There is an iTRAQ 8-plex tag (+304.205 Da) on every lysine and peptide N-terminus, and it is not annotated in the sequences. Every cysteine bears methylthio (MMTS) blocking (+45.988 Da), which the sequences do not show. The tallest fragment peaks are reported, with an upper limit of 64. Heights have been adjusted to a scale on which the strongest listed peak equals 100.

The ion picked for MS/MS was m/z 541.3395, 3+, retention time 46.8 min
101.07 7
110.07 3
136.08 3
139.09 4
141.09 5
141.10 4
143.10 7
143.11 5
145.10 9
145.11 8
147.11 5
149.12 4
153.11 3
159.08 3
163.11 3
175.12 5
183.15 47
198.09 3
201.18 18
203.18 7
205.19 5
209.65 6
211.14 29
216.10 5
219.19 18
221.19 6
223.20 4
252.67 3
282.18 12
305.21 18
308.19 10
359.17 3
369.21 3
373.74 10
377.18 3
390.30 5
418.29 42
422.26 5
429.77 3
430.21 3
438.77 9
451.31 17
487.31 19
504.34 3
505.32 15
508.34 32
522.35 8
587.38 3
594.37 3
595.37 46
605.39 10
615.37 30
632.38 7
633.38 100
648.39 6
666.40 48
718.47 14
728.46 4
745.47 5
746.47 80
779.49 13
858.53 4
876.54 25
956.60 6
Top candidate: ISQLPLASGK [firm, 99%]
PTMs: only the fixed ones; Precursor error: -3.5 ppm; Backbone bonds with an ion: 9 of 9; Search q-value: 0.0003; Neutral mass: 1620.997 Da
Assignments:
Imm-Q 101.07
internal AS 159.08
internal LP-CO 183.15
internal SQ-H2O 198.09
internal LP 211.14
internal SQ 216.10
internal PLA 282.18
tag ion 305.21
internal PLAS 369.21
a1 390.30
b1 418.29
y6-H2O^2 429.77
y6^2 438.77
y1 451.31
b2-H2O 487.31
b2 505.32
y2 508.34
y3 595.37
a3 605.39
b3-H2O 615.37
b3 633.38
y4-H2O 648.39
y4 666.40
a4 718.47
b4-H2O 728.46
b4 746.47
y5 779.49
y6-H2O 858.53
y6 876.54
b6 956.60

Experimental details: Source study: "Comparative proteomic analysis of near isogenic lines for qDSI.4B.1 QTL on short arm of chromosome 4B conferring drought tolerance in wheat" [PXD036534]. Derived from Triticum aestivum. Flag leaf protein extracted in SDS buffer, chloroform/methanol precipitated, trypsin digested, reduced/alkylated (TCEP/MMTS), iTRAQ 8-plex labelled and pooled; high-pH C18 fractionation into 12 fractions; nanoLC C18 on Q Exactive HF, data-dependent MS/MS. Conditions of this sample: strain: near-isogenic line pair qDSI.4B.1-8; material: flag leaf; time: 7 days after anthesis; fraction: 8. The peptides result from digestion with trypsin. MS instrument: Q Exactive HF.